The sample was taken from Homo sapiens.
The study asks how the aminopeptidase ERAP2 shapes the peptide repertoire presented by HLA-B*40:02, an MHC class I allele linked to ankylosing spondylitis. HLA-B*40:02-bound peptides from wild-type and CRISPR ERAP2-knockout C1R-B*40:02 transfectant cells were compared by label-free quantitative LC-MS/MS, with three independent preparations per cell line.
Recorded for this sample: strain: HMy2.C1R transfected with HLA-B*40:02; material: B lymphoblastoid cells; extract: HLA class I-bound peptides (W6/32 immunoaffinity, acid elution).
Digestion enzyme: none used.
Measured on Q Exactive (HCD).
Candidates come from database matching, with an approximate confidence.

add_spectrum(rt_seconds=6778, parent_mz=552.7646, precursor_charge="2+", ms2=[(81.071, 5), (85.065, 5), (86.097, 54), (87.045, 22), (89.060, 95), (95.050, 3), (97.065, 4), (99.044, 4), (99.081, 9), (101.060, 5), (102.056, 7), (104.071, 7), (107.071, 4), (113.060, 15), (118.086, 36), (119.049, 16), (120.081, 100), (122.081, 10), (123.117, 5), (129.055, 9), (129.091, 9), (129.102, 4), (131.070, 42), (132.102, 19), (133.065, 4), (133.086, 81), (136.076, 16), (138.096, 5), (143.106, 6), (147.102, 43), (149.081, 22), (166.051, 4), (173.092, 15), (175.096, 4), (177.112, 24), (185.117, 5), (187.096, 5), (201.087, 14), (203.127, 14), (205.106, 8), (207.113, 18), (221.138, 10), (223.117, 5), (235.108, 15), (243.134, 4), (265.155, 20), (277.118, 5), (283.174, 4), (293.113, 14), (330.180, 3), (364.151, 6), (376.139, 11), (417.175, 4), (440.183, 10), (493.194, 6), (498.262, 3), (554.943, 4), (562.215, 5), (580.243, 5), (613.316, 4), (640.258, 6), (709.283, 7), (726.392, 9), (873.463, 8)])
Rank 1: AEYEFLSFV
Match probability: 0.98
Runners-up: none found
Calculated mass: 1103.5175 Da
Explained intensity: 31%
Species: Homo sapiens
Observed mass: 1103.515 Da
Residues the ladder does not order: A1-E2, L6-S7
Identified fragments:
ion	m/z
y1	118.086
y2	265.155
b2	201.087
b3	364.151
b4	493.194
b5	640.258
a2	173.092
internal YEF	440.183
imm L/I	86.097
imm E	102.056
imm F	120.081
imm Y	136.076